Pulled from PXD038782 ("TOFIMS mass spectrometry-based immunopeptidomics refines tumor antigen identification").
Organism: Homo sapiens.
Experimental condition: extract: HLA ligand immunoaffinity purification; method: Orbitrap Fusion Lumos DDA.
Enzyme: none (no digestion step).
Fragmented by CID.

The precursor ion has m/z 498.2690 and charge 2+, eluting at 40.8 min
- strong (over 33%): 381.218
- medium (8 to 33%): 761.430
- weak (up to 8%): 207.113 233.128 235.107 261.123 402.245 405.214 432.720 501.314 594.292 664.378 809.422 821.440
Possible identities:
#1 YAPYVNRI	99%
Formula: C47H70N12O12
Mass error: -0.2 ppm
Intensity explained: 96%
Cleavages seen: 5 of 7
Protein match: Procollagen-lysine,2-oxoglutarate 5-dioxygenase 2 (PLOD2, O00469)
Peak annotations: 402.245 = y3, 501.314 = y4, 664.378 = y5, 761.430 = y6, 381.218 = y6++, 235.107 = b2, 594.292 = b5, 432.720 = b7++, 207.113 = a2, 233.128 = PY-CO internal, 261.123 = PY internal